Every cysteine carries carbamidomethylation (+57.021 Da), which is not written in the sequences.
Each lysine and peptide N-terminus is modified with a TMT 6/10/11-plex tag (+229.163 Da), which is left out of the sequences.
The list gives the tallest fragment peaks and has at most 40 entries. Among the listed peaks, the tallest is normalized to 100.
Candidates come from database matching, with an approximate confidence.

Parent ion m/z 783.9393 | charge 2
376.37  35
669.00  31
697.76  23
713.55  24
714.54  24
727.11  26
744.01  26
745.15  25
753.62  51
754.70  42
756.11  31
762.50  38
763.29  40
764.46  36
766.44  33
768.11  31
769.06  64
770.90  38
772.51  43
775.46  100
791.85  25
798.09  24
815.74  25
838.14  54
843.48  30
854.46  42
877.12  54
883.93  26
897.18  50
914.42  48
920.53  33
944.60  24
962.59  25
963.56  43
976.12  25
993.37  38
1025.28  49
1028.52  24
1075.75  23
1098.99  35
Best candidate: DFLFTPTEVLR (likely, 75%) / something unlisted (unlikely, 25%)
Neutral mass: 1565.864 Da
Identified fragments: {"y(8)": 962.59, "y(6)": 714.54, "y(8)-H2O": 944.60, "y(9)": 1075.75}

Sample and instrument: Source species: Homo sapiens. The protease here was trypsin. Spectra from Orbitrap Fusion Lumos, fragmentation method CID. Fragments were measured at unit resolution, so match them within 0.5 m/z.